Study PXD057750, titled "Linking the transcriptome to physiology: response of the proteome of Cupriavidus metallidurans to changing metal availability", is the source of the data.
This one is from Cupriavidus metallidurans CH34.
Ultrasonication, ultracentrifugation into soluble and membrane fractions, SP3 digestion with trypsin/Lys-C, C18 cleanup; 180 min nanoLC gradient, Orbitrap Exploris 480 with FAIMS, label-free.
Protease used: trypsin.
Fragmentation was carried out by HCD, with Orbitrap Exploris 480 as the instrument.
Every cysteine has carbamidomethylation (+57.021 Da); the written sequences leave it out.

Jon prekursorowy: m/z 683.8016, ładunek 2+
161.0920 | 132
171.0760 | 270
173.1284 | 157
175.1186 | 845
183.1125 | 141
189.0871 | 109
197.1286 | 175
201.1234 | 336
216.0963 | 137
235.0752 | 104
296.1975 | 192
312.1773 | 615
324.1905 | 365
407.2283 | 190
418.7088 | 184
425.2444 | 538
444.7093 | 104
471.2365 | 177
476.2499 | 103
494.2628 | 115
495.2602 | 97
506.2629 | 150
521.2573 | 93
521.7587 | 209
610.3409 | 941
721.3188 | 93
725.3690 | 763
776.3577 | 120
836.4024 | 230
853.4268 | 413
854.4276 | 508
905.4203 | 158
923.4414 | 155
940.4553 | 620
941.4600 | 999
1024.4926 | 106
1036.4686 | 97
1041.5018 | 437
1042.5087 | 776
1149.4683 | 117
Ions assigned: 721.3188 is y6, 1036.4686 is y9
Top hit: GAMADTVIEDGCK (prob. 0.60); alternatively anything else (prob. 0.40)
Precursor neutral mass: 1365.589 Da